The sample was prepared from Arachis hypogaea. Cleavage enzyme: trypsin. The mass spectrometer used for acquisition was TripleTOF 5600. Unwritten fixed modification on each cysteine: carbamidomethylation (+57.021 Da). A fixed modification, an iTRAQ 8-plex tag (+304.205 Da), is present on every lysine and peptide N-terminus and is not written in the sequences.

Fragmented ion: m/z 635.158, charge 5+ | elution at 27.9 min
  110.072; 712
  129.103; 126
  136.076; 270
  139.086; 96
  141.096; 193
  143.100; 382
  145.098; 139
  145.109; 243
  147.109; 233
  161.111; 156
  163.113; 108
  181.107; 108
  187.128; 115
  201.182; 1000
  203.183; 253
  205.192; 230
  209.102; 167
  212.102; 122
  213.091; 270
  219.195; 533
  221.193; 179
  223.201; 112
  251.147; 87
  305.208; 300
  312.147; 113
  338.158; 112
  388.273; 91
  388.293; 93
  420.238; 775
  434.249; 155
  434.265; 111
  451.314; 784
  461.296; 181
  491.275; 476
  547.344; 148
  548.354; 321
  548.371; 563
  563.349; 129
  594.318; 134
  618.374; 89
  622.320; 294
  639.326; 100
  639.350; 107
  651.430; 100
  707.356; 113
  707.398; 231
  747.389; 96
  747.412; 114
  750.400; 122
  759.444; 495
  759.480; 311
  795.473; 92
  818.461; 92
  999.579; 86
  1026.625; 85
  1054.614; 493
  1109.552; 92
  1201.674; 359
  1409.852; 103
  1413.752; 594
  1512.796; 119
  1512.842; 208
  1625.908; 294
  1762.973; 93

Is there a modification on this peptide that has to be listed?
None to report.

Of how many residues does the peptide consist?
17 residues.

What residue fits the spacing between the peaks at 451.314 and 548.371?
The step is 97.057; proline (P) has residue mass 97.053 and matches it.

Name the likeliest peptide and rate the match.
DAMKFPDVIHAFKPNPK
Assignment confidence: 99%
Not ruled out: -

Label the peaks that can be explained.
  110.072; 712 immonium H
  129.103; 126 unknown
  136.076; 270 unknown
  139.086; 96 unknown
  141.096; 193 unknown
  143.100; 382 unknown
  145.098; 139 unknown
  145.109; 243 unknown
  147.109; 233 unknown
  161.111; 156 unknown
  163.113; 108 unknown
  181.107; 108 internal HA-CO
  187.128; 115 unknown
  201.182; 1000 unknown
  203.183; 253 unknown
  205.192; 230 unknown
  209.102; 167 internal HA
  212.102; 122 internal PN
  213.091; 270 unknown
  219.195; 533 unknown
  221.193; 179 unknown
  223.201; 112 unknown
  251.147; 87 internal IH
  305.208; 300 whole tag
  312.147; 113 unknown
  338.158; 112 unknown
  388.273; 91 unknown
  388.293; 93 unknown
  420.238; 775 b1
  434.249; 155 unknown
  434.265; 111 unknown
  451.314; 784 y1
  461.296; 181 unknown
  491.275; 476 b2
  547.344; 148 unknown
  548.354; 321 unknown
  548.371; 563 y2
  563.349; 129 unknown
  594.318; 134 a3
  618.374; 89 unknown
  622.320; 294 b3
  639.326; 100 unknown
  639.350; 107 unknown
  651.430; 100 unknown
  707.356; 113 unknown
  707.398; 231 b7²⁺
  747.389; 96 unknown
  747.412; 114 unknown
  750.400; 122 unknown
  759.444; 495 unknown
  759.480; 311 y4
  795.473; 92 unknown
  818.461; 92 unknown
  999.579; 86 unknown
  1026.625; 85 a4
  1054.614; 493 b4
  1109.552; 92 unknown
  1201.674; 359 b5
  1409.852; 103 y7
  1413.752; 594 b7
  1512.796; 119 unknown
  1512.842; 208 b8
  1625.908; 294 b9
  1762.973; 93 b10